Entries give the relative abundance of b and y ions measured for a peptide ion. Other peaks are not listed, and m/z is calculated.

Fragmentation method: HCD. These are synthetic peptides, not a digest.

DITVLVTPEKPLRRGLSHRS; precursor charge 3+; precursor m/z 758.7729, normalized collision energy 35
1023.600 | 259 y18^2
973.076 | 210 y17^2
923.542 | 679 y16^2
867.000 | 716 y15^2
817.466 | 543 y14^2
766.942 | 407 y13^2
656.347 | 123 y6
653.894 | 247 y11^2
599.326 | 86 y5
589.847 | 74 y10^2
542.318 | 185 b5
541.320 | 136 y9^2
429.234 | 395 b4
330.166 | 1000 b3
229.118 | 988 b2
106.050 | 99 y1

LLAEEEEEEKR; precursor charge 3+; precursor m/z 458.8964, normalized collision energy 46
1077.469 | 30 y8
948.427 | 100 y7
819.384 | 160 y6
690.342 | 220 y5
561.299 | 250 y4
432.257 | 220 y3
303.214 | 660 y2
227.175 | 90 b2
175.119 | 1000 y1

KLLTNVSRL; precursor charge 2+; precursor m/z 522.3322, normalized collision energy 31
915.562 | 500 y8
802.478 | 1000 y7
689.394 | 510 y6
669.429 | 20 b6
588.346 | 160 y5
474.303 | 70 y4
456.785 | 80 b8^2
456.318 | 10 b4
401.743 | 20 y7^2
375.235 | 80 y3
355.270 | 110 b3
288.203 | 30 y2
242.186 | 150 b2
132.102 | 110 y1

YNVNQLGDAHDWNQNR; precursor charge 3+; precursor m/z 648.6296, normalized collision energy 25
1325.598 | 10 y11
1212.514 | 40 y10
1040.466 | 20 y8
969.429 | 30 y7
904.416 | 10 b8
890.909 | 230 y15^2
833.888 | 890 y14^2
832.370 | 90 y6
784.353 | 980 y13^2
732.367 | 30 b6
727.332 | 210 y12^2
717.343 | 80 y5
663.303 | 460 y11^2
619.283 | 50 b5
614.273 | 10 b11^2
606.761 | 540 y10^2
578.250 | 60 y9^2
531.263 | 40 y4
520.736 | 200 y8^2
491.225 | 50 b4
485.218 | 50 y7^2
417.220 | 20 y3
377.182 | 160 b3
289.162 | 20 y2
278.114 | 1000 b2
175.119 | 20 y1

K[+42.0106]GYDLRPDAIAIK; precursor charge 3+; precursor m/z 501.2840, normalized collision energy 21
1242.648 | 20 b11
727.435 | 10 y7
666.370 | 210 y12^2
637.859 | 140 y11^2
621.828 | 80 b11^2
586.309 | 40 b10^2
556.327 | 50 y10^2
529.767 | 20 b9^2
506.225 | 330 b4
498.814 | 1000 y9^2
494.248 | 20 b8^2
391.198 | 30 b3
388.208 | 30 b6^2
260.197 | 10 y2
228.134 | 40 b2
147.113 | 40 y1

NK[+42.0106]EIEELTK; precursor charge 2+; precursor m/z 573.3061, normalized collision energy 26
1031.562 | 40 y8
898.452 | 20 b7
861.456 | 1000 y7
785.368 | 30 b6
732.414 | 430 y6
656.325 | 20 b5
619.330 | 230 y5
527.282 | 60 b4
516.285 | 270 y8^2
490.287 | 100 y4
414.198 | 210 b3
361.245 | 70 y3
285.156 | 650 b2
248.160 | 120 y2
147.113 | 70 y1

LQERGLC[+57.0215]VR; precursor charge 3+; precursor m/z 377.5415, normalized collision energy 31
604.324 | 190 y5
584.315 | 30 b5
547.302 | 40 y4
509.267 | 1000 y8^2
445.237 | 460 y7^2
434.218 | 150 y3
380.716 | 150 y6^2
274.187 | 50 y2
242.150 | 20 b2
175.119 | 170 y1

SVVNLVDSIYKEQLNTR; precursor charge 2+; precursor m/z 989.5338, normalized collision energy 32
1791.960 | 16 y15
1692.891 | 141 y14
1578.849 | 156 y13
1475.774 | 47 b13
1465.765 | 609 y12
1366.696 | 1000 y11
1347.715 | 31 b12
1251.669 | 547 y10
1164.637 | 219 y9
1051.553 | 766 y8
946.018 | 16 y16^2
902.478 | 16 b16^2
896.484 | 328 y15^2
888.490 | 391 y7
846.949 | 281 y14^2
814.430 | 47 b8
789.928 | 172 y13^2
760.395 | 391 y6
733.386 | 141 y12^2
727.398 | 62 b7
683.852 | 125 y11^2
631.352 | 328 y5
626.338 | 125 y10^2
612.372 | 94 b6
526.280 | 31 y8^2
513.303 | 484 b5
503.294 | 156 y4
400.219 | 453 b4
390.210 | 172 y3
286.176 | 281 b3
276.167 | 94 y2
187.108 | 594 b2
175.119 | 125 y1

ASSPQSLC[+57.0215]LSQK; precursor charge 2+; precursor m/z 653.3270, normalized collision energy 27
1147.578 | 20 y10
1060.546 | 110 y9
963.493 | 40 y8
835.434 | 140 y7
748.402 | 50 y6
635.318 | 120 y5
574.292 | 290 y10^2
530.776 | 1000 y9^2
482.250 | 20 y8^2
475.287 | 30 y4
471.220 | 10 b5
362.203 | 70 y3
275.171 | 20 y2
159.076 | 20 b2
147.113 | 20 y1

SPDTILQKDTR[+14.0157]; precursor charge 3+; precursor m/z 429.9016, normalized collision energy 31
1103.605 | 10 y9
988.579 | 30 y8
887.531 | 80 y7
774.447 | 450 y6
661.363 | 380 y5
600.833 | 130 y10^2
552.306 | 570 y9^2
533.304 | 380 y4
514.251 | 30 b5
494.793 | 240 y8^2
444.269 | 120 y7^2
405.209 | 300 y3
401.167 | 40 b4
387.727 | 210 y6^2
331.185 | 20 y5^2
300.119 | 40 b3
290.182 | 1000 y2
267.156 | 50 y4^2
189.135 | 110 y1
185.092 | 170 b2

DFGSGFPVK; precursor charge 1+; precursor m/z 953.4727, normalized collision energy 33
838.446 | 70 y8
807.367 | 10 b8
708.299 | 20 b7
691.377 | 60 y7
634.356 | 40 y6
611.246 | 90 b6
547.324 | 80 y5
490.302 | 100 y4
464.178 | 120 b5
407.156 | 40 b4
343.234 | 1000 y3
320.124 | 50 b3
263.103 | 50 b2
246.181 | 90 y2
147.113 | 200 y1

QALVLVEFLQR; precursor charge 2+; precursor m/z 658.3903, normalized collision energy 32
1187.715 | 50 y10
1116.678 | 380 y9
1003.594 | 520 y8
904.525 | 1000 y7
791.441 | 640 y6
692.373 | 410 y5
563.330 | 190 y4
525.340 | 20 b5
416.262 | 50 y3
412.255 | 90 b4
396.224 | 20 y6^2
313.187 | 390 b3
303.178 | 50 y2
200.103 | 230 b2
175.119 | 60 y1